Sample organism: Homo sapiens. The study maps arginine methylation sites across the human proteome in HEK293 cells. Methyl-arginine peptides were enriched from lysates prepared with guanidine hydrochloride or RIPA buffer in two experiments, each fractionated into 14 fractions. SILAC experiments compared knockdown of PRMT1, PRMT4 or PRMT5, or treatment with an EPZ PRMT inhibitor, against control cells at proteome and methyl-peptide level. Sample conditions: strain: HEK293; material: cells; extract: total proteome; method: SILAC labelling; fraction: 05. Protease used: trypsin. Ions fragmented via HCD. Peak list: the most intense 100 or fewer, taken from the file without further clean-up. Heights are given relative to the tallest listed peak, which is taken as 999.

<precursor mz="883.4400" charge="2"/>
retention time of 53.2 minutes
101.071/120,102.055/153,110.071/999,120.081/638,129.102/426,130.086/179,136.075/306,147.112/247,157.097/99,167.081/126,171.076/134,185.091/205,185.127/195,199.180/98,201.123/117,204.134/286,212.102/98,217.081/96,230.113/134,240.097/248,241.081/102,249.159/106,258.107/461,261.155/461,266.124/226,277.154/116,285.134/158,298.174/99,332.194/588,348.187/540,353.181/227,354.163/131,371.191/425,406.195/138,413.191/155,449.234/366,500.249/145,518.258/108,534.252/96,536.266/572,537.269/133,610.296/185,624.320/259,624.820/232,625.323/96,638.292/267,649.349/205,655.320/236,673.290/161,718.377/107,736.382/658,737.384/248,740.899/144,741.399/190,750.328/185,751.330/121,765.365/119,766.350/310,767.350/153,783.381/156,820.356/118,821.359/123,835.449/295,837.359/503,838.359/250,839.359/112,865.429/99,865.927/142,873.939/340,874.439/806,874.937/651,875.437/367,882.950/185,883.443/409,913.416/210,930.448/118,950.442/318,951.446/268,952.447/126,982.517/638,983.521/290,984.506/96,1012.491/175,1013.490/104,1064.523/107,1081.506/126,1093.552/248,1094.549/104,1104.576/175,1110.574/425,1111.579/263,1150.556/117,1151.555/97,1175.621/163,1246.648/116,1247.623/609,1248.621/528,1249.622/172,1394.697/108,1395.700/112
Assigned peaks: 147.112 is y1 +K, 204.134 is y2 +G, 261.155 is y3 +G, 348.187 is y4 +S, 449.234 is y5 +T, 536.266 is y6 +S, 649.349 is y7 +L, 736.382 is y8 +S, 835.449 is y9 +V, 982.517 is y10 +F, 1110.574 is y11 +Q, 1247.623 is y12 +H, 624.320 is y12(2+), 1394.697 is y13 +F, 258.107 is b2 +QE, 371.191 is b3 +L, 518.258 is b4 +F, 655.320 is b5 +H, 783.381 is b6 +Q, 930.448 is b7 +F, 129.102 is y1-18, 130.086 is y1-17, 718.377 is y8-18, 1093.552 is y11-17, 240.097 is b2-18, 241.081 is b2-17, 353.181 is b3-18, 354.163 is b3-17, 500.249 is b4-18, 638.292 is b5-17, 765.365 is b6-18, 766.350 is b6-17, 913.416 is b7-17, 1012.491 is b8-17, 101.071 is a1, 230.113 is a2, 873.939 is prec-18(2+), 874.439 is prec-17(2+), 882.950 is prec(2+), 201.123 is int. SL, 266.124 is int. HQ, 285.134 is int. FH, 413.191 is int. FHQ, 102.055 is immonium E, 110.071 is immonium H, 120.081 is immonium F, 537.269 is y6 M+1, 624.820 is y12(2+) M+1, 625.323 is y12(2+) M+2, 737.384 is y8 M+1, 767.350 is b6-17 M+1, 874.937 is prec-17(2+) M+1, 875.437 is prec-17(2+) M+2, 983.521 is y10 M+1, 1013.490 is b8-17 M+1, 1094.549 is y11-17 M+1, 1111.579 is y11 M+1, 1248.621 is y12 M+1, 1249.622 is y12 M+2, 1395.700 is y13 M+1
Peptide candidates:
1. QELFHQFVSLSTSGGK selected as M+1	90%
Matched intensity: 72%
Bond coverage: 14 of 15
Protein: HEAT repeat-containing protein 1 (HEATR1, Q9H583)
Protein positions: 457-472
Taxon: Homo sapiens
Measured neutral mass: 1764.865 Da (M+1 peak)